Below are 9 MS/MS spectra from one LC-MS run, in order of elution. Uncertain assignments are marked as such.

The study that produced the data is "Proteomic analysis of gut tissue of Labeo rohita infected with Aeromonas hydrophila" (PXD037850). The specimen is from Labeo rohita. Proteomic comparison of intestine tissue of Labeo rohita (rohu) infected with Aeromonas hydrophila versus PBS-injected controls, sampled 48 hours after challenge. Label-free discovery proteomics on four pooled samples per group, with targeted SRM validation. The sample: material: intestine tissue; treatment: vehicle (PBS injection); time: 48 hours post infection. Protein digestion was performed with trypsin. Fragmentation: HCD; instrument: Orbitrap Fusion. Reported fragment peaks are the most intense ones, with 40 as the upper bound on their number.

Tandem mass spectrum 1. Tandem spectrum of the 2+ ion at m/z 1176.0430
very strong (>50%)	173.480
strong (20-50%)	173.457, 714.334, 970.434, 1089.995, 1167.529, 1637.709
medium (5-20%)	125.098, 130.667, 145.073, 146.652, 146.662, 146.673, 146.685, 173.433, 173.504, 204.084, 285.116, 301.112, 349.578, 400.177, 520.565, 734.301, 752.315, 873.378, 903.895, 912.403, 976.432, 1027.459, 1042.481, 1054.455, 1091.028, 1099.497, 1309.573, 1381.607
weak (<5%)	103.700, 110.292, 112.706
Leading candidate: GDAGVKGEP[Oxidation]GSAGPQGPP[Oxidation]GPSGEEGK, probability 0.35
Labelled peaks: y9 at 873.378; y10 at 970.434; y11 at 1027.459; y14 at 1309.573; y18 at 1637.709; y20(2+) at 912.403; y21(2+) at 976.432; y24(2+) at 1089.995; b4 at 301.112; b5 at 400.177; b8 at 714.334; b12 at 1042.481; b13 at 1099.497; b16 at 1381.607; y20-17(2+) at 903.895; p-17(2+) at 1167.529

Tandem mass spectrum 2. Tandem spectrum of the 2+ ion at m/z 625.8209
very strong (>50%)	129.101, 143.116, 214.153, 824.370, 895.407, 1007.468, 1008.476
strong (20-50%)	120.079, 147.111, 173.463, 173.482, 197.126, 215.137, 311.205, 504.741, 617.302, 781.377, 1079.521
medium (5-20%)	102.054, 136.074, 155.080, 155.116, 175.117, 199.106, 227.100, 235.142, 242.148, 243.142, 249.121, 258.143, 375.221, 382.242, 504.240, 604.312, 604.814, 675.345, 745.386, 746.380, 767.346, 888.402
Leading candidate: [Carbamyl]-KALAGGGYDVEK, probability 0.65 / K[Carbamyl]ALAGGGYDVEK, probability 0.25
Labelled peaks (best match): y1 at 147.111; y3 at 375.221; y7 at 767.346; y8 at 824.370; y9 at 895.407; y11 at 1079.521; b2 at 243.142; y1-18 at 129.101; y2-18 at 258.143; p-17(2+) at 617.302; int. LAG at 242.148; immonium E at 102.054; immonium Y at 136.074

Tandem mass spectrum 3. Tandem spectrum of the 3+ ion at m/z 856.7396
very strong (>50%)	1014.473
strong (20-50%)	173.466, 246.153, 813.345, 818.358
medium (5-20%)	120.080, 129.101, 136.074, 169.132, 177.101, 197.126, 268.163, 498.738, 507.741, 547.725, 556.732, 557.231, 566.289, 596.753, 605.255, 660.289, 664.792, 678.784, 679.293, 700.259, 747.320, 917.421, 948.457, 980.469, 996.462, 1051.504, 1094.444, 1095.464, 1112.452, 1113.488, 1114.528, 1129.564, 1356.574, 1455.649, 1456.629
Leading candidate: [Carbamidomethyl]-FNDEHIPDSPFVVPVASPSDDAR, probability 0.30 / FNDEH[Carbamidomethyl]IPDSPFVVPVASPSDDAR, probability 0.25 / FNDE[Carbamidomethyl]HIPDSPFVVPVASPSDDAR, probability 0.05
Labelled peaks (best match): y2 at 246.153; y6 at 660.289; y7 at 747.320; y8 at 818.358; y9 at 917.421; y10 at 1014.473; y10(2+) at 507.741; b5 at 700.259; b6 at 813.345; b9 at 1112.452; b9(2+) at 556.732; b10(2+) at 605.255; b11 at 1356.574; b11(2+) at 678.784; b12 at 1455.649; y10-18 at 996.462; y10-18(2+) at 498.738; b9-18 at 1094.444; b9-18(2+) at 547.725; a1 at 177.101; int. VP-28 at 169.132; int. VP at 197.126; int. PVA at 268.163; immonium F at 120.080; b9(2+) iso1 at 557.231

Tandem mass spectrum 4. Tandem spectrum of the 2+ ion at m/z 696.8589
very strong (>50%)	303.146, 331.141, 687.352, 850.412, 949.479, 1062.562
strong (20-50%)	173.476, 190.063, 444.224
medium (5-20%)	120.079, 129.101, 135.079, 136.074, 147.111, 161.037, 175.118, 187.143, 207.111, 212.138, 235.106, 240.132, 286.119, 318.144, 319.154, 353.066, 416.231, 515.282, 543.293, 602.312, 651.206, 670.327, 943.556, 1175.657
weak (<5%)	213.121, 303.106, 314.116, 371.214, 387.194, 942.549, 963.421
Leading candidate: [Carbamidomethyl]-C[Carbamidomethyl]LIVYPWTQR, probability 0.65
Labelled peaks: y1 at 175.118; y5 at 687.352; y6 at 850.412; y7 at 949.479; y8 at 1062.562; y9 at 1175.657; b2 at 331.141; b3 at 444.224; b4 at 543.293; y3-17 at 387.194; y5-17 at 670.327; a1 at 190.063; a2 at 303.146; a3 at 416.231; immonium Y at 136.074

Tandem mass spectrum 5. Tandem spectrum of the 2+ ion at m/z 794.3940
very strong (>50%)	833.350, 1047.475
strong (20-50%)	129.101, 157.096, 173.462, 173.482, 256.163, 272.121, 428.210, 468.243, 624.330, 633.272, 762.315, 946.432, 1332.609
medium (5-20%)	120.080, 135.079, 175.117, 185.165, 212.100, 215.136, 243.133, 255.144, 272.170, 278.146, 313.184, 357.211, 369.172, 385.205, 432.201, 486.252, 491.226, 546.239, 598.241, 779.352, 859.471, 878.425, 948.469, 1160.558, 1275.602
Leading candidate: [Carbamyl]-LVGDITIAESNC[Carbamidomethyl]PR, probability 0.90
Labelled peaks: y1 at 175.117; y2 at 272.170; y3 at 432.201; y4 at 546.239; y5 at 633.272; y6 at 762.315; y7 at 833.350; y8 at 946.432; y9 at 1047.475; y10 at 1160.558; y12 at 1332.609; b1 at 157.096; b2 at 256.163; b3 at 313.184; b4 at 428.210; y2-17 at 255.144; b6-18 at 624.330; a1 at 129.101; int. IT at 215.136; int. VGD at 272.121; int. VGDI at 385.205

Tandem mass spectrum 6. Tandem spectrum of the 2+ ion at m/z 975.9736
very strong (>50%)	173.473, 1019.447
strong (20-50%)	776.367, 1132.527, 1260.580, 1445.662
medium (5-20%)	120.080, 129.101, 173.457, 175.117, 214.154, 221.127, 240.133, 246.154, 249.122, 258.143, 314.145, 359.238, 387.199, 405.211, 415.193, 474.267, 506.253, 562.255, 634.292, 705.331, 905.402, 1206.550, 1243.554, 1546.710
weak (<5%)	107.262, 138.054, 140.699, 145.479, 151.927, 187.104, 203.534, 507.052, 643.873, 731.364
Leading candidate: [Carbamyl]-LTFTGQQINEAAC[Carbamidomethyl]DLAR, probability 0.80
Labelled peaks: y1 at 175.117; y2 at 246.154; y3 at 359.238; y4 at 474.267; y5 at 634.292; y6 at 705.331; y7 at 776.367; y8 at 905.402; y9 at 1019.447; y10 at 1132.527; y11 at 1260.580; y13 at 1445.662; y14 at 1546.710; b2 at 258.143; b3 at 405.211; b4 at 506.253; y11-17 at 1243.554; b2-18 at 240.133; b3-18 at 387.199; a1 at 129.101; int. TF-28 at 221.127; int. TF at 249.122; int. GQQ at 314.145; int. TGQQ at 415.193; immonium F at 120.080

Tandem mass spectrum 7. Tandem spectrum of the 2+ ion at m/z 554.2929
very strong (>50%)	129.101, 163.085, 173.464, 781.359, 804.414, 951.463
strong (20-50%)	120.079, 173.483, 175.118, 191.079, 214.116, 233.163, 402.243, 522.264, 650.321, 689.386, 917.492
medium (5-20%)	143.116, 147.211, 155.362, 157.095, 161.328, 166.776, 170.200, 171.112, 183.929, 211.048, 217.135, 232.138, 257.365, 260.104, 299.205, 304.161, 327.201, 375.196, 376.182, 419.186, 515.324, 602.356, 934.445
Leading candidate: [Carbamyl]-FLDSSIGIGR, probability 0.90
Labelled peaks: y1 at 175.118; y2 at 232.138; y4 at 402.243; y5 at 515.324; y6 at 602.356; y7 at 689.386; y8 at 804.414; y9 at 917.492; b1 at 191.079; b2 at 304.161; b3 at 419.186; a1 at 163.085; int. IG-28 at 143.116; int. IG at 171.112; immonium F at 120.079

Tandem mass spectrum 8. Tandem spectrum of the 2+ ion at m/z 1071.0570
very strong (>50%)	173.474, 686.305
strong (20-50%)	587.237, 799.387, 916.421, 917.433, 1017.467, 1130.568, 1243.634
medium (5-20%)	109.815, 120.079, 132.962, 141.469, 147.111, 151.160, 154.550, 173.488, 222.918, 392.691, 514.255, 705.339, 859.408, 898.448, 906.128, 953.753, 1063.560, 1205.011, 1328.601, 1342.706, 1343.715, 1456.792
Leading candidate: [Carbamyl]-EGTQQVLVLITGGPSQDEVK, probability 0.90
Labelled peaks: y1 at 147.111; y6 at 705.339; y8 at 859.408; y9 at 916.421; y10 at 1017.467; y11 at 1130.568; y12 at 1243.634; y13 at 1342.706; b5 at 587.237; b6 at 686.305; b7 at 799.387; b8 at 898.448; y13 iso1 at 1343.715

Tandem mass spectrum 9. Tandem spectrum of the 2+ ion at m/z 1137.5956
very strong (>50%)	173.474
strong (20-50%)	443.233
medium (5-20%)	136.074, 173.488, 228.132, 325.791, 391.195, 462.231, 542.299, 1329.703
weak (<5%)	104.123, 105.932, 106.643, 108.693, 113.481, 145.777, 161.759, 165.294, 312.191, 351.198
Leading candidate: [Carbamyl]-IAYAPLTGDPITEFTVVPGNR, probability 0.40
Labelled peaks: y4 at 443.233; y5 at 542.299; y12 at 1329.703; b2 at 228.132; b3 at 391.195; b4 at 462.231; int. PLT at 312.191; immonium Y at 136.074